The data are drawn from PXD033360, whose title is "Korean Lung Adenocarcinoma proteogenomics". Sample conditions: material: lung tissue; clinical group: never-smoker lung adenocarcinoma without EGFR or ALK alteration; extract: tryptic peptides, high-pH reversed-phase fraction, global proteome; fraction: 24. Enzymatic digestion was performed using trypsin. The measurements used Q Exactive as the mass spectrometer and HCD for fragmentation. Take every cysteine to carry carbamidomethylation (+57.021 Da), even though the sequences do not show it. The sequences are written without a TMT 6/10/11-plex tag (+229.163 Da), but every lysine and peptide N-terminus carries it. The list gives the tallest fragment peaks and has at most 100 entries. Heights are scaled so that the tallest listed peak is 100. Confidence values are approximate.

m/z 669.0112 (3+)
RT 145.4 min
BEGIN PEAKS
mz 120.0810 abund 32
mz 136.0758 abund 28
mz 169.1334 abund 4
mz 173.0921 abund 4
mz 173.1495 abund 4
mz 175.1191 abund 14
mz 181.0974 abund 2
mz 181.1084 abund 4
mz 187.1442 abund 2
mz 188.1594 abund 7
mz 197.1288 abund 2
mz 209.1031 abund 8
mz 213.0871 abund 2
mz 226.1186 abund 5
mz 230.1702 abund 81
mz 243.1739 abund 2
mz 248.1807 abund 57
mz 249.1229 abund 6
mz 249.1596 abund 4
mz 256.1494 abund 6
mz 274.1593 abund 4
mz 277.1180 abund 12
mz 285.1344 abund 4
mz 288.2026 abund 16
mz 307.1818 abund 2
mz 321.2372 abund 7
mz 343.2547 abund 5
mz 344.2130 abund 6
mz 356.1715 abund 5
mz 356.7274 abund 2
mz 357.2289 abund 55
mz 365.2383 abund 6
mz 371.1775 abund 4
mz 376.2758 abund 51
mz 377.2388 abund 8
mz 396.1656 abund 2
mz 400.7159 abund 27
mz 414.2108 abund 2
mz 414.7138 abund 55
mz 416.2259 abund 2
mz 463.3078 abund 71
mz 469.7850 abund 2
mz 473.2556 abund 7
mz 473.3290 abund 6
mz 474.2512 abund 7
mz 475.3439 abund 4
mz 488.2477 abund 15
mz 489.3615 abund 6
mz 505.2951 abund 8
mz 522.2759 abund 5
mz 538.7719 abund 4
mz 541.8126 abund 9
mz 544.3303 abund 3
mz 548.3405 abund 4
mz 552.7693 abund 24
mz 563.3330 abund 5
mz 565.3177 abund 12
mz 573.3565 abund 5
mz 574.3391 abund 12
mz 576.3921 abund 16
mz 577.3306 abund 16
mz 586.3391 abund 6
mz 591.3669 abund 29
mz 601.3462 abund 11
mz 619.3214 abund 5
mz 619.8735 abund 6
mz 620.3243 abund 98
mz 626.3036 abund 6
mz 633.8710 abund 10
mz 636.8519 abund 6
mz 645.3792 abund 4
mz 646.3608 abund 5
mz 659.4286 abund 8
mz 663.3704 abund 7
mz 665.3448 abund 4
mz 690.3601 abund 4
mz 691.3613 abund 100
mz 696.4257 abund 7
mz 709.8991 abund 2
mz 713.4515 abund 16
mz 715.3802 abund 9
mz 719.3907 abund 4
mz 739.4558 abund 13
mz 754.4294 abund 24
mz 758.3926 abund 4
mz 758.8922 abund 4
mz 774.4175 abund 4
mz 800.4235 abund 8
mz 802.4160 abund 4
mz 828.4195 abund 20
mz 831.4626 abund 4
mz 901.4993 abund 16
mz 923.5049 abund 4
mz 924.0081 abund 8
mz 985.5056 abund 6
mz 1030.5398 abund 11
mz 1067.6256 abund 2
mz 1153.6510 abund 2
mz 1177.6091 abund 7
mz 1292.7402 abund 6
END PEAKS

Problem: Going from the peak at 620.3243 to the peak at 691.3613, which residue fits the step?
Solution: The interval measures 71.0370 and matches alanine (A), residue mass 71.0371.

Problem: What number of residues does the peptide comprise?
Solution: Its length is 12 residues.

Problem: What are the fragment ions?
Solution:
- b(4), 691.36
- b(3), 620.32
- cleaved tag, 230.17
- y(2), 463.31
- b(5)^2, 414.71
- y(1), 376.28
- immonium F, 120.08
- y(3), 591.37
- immonium Y, 136.08
- b(7)^2, 552.77
- y(4), 754.43
- b(5), 828.42
- y(5), 901.50
- b(6)^2, 488.25
- y(3)-17, 574.34
- internal-FE, 277.12
- y(6), 1030.54
- b(1), 377.24
- b(2), 505.30
- internal-AH, 209.10
- a(5), 800.42
- a(4), 663.37
- y(7), 1177.61
- internal-FE-28, 249.12
- b(8)^2, 626.30
- y(3)-18, 573.36
- internal-AHF, 356.17
- internal-AH-28, 181.11
- internal-HF, 285.13

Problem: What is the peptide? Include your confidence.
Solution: FQDAHFEFYQSK
Assignment confidence: confident, 99%

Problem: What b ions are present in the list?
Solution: b1, b2, b3, b4, b5, b6, b7 and b8.

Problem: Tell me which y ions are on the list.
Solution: y1, y2, y3, y4, y5, y6 and y7.

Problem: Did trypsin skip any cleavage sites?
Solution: Zero missed sites.